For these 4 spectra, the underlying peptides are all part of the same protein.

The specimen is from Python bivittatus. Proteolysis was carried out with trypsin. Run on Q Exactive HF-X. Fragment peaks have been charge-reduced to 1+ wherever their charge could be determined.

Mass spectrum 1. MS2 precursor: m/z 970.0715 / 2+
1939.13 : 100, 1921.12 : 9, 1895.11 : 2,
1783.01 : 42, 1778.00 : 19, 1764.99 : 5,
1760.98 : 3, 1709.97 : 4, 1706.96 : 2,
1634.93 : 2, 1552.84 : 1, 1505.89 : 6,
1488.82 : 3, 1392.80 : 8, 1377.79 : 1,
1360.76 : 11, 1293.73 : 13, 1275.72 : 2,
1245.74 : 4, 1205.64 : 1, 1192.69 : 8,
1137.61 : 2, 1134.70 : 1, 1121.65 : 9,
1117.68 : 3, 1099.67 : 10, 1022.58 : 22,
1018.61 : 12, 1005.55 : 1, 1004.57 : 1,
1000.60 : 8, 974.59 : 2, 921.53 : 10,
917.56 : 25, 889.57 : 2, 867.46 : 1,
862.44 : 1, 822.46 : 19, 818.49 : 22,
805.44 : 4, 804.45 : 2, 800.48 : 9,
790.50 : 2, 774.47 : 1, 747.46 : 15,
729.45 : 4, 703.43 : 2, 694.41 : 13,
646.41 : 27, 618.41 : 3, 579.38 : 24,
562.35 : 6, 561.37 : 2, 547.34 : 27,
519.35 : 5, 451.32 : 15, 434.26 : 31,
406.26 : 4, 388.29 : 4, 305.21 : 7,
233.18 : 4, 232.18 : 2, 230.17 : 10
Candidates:
1. [+304.2071]-EIVTAVTVQDQK[+304.2071] [0.99]
Peak annotations: 305.21 = tag ion | 406.26 = a1 | 434.26 = b1 | 451.32 = y1 | 519.35 = a2 | 547.34 = b2 | 561.37 = y2-H2O | 562.35 = y2-NH3 | 579.38 = y2 | 618.41 = a3 | 646.41 = b3 | 694.41 = y3 | 729.45 = b4-H2O | 747.46 = b4 | 790.50 = a5 | 800.48 = b5-H2O | 804.45 = y4-H2O | 805.44 = y4-NH3 | 818.49 = b5 | 822.46 = y4 | 889.57 = a6 | 917.56 = b6 | 921.53 = y5 | 1000.60 = b7-H2O | 1004.57 = y6-H2O | 1005.55 = y6-NH3 | 1018.61 = b7 | 1022.58 = y6 | 1099.67 = b8-H2O | 1117.68 = b8 | 1121.65 = y7 | 1192.69 = y8 | 1245.74 = b9 | 1275.72 = y9-H2O | 1293.73 = y9 | 1360.76 = b10 | 1392.80 = y10 | 1488.82 = b11 | 1505.89 = y11 | 1939.13 = precursor

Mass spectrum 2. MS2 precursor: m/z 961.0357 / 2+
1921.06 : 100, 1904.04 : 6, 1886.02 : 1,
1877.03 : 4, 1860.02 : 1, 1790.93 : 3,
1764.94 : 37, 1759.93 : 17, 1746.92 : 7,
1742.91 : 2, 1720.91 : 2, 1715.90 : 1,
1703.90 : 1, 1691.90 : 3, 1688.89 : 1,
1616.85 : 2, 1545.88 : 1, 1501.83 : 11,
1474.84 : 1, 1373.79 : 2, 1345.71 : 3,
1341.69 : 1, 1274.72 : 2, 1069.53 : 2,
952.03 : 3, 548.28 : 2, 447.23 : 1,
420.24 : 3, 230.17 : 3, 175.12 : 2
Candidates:
1. [+304.2071]-DK[+304.2071]GTYTVTASNR [0.99]
Peak annotations: 175.12 = y1 | 420.24 = b1 | 447.23 = y4 | 548.28 = y5 | 952.03 = precursor-H2O++ | 1069.53 = y10 | 1274.72 = b6 | 1373.79 = b7 | 1474.84 = b8 | 1501.83 = y11 | 1545.88 = b9 | 1921.06 = precursor

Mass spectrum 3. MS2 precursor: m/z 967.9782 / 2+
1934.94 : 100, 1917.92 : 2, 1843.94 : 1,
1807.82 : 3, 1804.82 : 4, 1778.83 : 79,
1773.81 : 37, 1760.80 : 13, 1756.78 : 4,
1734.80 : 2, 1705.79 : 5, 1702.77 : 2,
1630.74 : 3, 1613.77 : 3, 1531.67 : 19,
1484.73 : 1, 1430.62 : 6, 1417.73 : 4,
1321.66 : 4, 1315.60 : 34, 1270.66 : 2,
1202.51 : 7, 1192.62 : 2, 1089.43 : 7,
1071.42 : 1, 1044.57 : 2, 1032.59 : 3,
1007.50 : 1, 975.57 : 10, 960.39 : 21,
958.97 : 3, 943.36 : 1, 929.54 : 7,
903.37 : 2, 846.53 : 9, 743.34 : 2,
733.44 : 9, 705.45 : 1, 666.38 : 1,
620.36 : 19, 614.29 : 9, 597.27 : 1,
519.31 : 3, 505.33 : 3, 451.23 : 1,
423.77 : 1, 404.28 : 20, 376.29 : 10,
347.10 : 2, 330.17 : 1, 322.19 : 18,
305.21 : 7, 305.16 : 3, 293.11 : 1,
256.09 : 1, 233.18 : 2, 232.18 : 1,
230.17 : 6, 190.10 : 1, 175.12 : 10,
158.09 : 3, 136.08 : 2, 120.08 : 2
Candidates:
1. [+304.2071]-VTDLLEGC[+57.0215]EYEFR [0.99]
Peak annotations: 120.08 = immonium F | 136.08 = immonium Y | 158.09 = y1-NH3 | 175.12 = y1 | 293.11 = int EY | 305.16 = y2-NH3 | 305.21 = tag ion | 322.19 = y2 | 330.17 = int TDL | 347.10 = int EGC[+57.0215] | 376.29 = a1 | 404.28 = b1 | 451.23 = y3 | 505.33 = b2 | 597.27 = y4-NH3 | 614.29 = y4 | 620.36 = b3 | 705.45 = a4 | 733.44 = b4 | 743.34 = y5 | 846.53 = b5 | 903.37 = y6 | 943.36 = y7-NH3 | 958.97 = precursor-H2O++ | 960.39 = y7 | 975.57 = b6 | 1032.59 = b7 | 1071.42 = y8-H2O | 1089.43 = y8 | 1192.62 = b8 | 1202.51 = y9 | 1315.60 = y10 | 1321.66 = b9 | 1430.62 = y11 | 1484.73 = b10 | 1531.67 = y12 | 1613.77 = b11 | 1934.94 = precursor

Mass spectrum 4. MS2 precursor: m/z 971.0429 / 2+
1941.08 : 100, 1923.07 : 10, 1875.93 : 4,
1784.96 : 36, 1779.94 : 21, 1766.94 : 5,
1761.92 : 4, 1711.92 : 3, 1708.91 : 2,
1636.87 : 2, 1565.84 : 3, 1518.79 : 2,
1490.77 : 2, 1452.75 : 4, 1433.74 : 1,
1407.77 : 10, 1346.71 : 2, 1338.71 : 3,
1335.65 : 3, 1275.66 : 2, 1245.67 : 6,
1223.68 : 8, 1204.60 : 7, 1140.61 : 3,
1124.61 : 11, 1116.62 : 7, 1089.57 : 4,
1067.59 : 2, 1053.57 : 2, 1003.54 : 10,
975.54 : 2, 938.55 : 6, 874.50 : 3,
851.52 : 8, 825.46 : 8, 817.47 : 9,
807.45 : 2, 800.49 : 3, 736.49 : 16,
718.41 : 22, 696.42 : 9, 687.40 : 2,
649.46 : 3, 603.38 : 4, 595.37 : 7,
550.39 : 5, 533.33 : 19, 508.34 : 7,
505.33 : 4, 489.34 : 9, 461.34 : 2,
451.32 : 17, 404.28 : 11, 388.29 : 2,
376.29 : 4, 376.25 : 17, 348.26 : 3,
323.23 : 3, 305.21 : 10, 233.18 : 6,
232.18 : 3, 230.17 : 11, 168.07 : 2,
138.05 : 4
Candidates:
1. [+304.2071]-AINDVGEIETSGK[+304.2071] [0.99]
Peak annotations: 305.21 = tag ion | 348.26 = a1 | 376.25 = b1 | 451.32 = y1 | 461.34 = a2 | 489.34 = b2 | 508.34 = y2 | 595.37 = y3 | 603.38 = b3 | 696.42 = y4 | 718.41 = b4 | 807.45 = y5-H2O | 817.47 = b5 | 825.46 = y5 | 874.50 = b6 | 938.55 = y6 | 975.54 = a7 | 1003.54 = b7 | 1067.59 = y7 | 1116.62 = b8 | 1124.61 = y8 | 1223.68 = y9 | 1245.67 = b9 | 1338.71 = y10 | 1346.71 = b10 | 1433.74 = b11 | 1452.75 = y11 | 1490.77 = b12 | 1565.84 = y12 | 1941.08 = precursor

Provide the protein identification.
Titin (TTN, A0A9F5I8Y1).